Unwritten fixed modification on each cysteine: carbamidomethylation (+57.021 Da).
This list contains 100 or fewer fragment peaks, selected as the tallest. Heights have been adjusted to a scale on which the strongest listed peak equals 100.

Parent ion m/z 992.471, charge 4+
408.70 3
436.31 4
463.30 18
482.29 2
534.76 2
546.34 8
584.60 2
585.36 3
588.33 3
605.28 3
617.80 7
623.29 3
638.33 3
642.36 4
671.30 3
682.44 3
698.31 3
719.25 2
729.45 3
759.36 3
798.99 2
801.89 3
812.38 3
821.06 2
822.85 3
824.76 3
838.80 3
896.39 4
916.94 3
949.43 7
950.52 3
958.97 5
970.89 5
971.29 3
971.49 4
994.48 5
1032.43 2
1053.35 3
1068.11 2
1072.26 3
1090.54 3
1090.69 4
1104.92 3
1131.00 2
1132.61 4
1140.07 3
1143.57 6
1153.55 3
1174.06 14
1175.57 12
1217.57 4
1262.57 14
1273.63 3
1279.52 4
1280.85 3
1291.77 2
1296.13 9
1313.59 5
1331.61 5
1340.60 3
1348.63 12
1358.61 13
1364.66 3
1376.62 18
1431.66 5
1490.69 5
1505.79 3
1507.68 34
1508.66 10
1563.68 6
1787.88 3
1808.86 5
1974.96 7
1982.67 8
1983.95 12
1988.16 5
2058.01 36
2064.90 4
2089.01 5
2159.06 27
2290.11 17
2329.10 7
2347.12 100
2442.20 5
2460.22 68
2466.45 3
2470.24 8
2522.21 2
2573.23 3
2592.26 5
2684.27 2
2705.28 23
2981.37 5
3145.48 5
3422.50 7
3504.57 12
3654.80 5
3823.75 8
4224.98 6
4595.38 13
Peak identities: {"463.30": "b4", "546.34": "b5-H2O", "623.29": "b12-NH3^2", "896.39": "b17-NH3^2", "949.43": "y7", "1174.06": "y20^2", "1262.57": "b12", "1296.13": "y22^2", "1340.60": "y10", "1348.63": "a13", "1358.61": "b13-H2O", "1376.62": "b13", "1507.68": "b14", "1983.95": "precursor^2", "2058.01": "y17", "2159.06": "y18", "2290.11": "y19", "2329.10": "y20-H2O", "2347.12": "y20", "2442.20": "y21-H2O", "2460.22": "y21", "2573.23": "y22-H2O", "2705.28": "y23", "3504.57": "y31"}
Likeliest peptide: HLIVTPSGCGEQ[-17.0265]NMIGMTPTVIAVHYLDETEQWEK
Estimated confidence: very weak
Also possible: HLIVTPSGCGEQN[-17.0265]MIGMTPTVIAVHYLDETEQWEK, very weak
Localization is not certain.
Observed mass: 3965.855 Da

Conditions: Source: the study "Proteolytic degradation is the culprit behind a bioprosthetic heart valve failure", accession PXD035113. The analysed material came from Homo sapiens. Cleaved with trypsin. Measurements were performed with maXis as the instrument.